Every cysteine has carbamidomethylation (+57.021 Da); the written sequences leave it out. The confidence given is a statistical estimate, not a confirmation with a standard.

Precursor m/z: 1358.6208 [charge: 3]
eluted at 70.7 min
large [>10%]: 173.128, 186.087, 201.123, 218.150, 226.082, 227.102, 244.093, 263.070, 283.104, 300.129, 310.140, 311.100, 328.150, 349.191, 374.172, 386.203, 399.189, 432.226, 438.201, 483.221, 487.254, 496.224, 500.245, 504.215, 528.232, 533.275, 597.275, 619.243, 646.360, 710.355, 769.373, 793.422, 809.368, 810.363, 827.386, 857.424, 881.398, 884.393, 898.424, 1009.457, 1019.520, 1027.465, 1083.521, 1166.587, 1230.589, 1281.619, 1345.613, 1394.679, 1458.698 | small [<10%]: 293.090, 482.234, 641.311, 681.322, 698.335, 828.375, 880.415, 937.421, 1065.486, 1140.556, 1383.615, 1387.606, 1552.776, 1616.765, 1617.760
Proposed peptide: SLGQNPTEAELQDM(+15.99)INEVDADGNGTIDFPEFLTM(+15.99)MAK 0.90; alternatively SLGQNPTEAELQDM(+15.99)INEVDADGNGTIDFPEFLTMM(+15.99)AK 0.05
Same sequence; the site is what is uncertain.
Formula: C172H269N43O65S3; Mass error: +4.4 ppm; Matched intensity: 85%; Order not shown by the fragments: S1-L2, G3-Q4, P6-E8, Q12-N23, G24-T25, P29-E30, A36-K37
Ion assignments (top candidate): [(218.150, "y2"), (349.191, "y3"), (496.224, "y4"), (597.275, "y5"), (710.355, "y6"), (857.424, "y7"), (1083.521, "y9"), (1230.589, "y10"), (1345.613, "y11"), (1458.698, "y12"), (1616.765, "y14"), (201.123, "b2"), (386.203, "b4"), (500.245, "b5"), (827.386, "b8"), (898.424, "b9"), (1027.465, "b10"), (1140.556, "b11"), (432.226, "y4-CH4SO"), (533.275, "y5-CH4SO"), (646.360, "y6-CH4SO"), (793.422, "y7-CH4SO"), (1019.520, "y9-CH4SO"), (1166.587, "y10-CH4SO"), (1281.619, "y11-CH4SO"), (1552.776, "y14-CH4SO"), (482.234, "b5-H2O"), (483.221, "b5-NH3"), (681.322, "b7-NH3"), (810.363, "b8-NH3"), (880.415, "b9-H2O"), (881.398, "b9-NH3"), (1009.457, "b10-H2O"), (173.128, "a2"), (186.087, "GQ internal"), (227.102, "PE internal"), (244.093, "QD internal"), (263.070, "DM(+15.99) internal"), (300.129, "GQN internal"), (310.140, "PTE-H2O internal"), (328.150, "PTE internal"), (374.172, "FPE internal"), (399.189, "PTEA internal"), (487.254, "PEFL internal"), (504.215, "LQDM(+15.99) internal"), (528.232, "PTEAE internal"), (641.311, "PTEAEL internal"), (1617.760, "y14 13C")]

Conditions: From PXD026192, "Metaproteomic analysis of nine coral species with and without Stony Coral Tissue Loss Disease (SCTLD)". Protease used: trypsin. Acquisition was done on Orbitrap Fusion Lumos.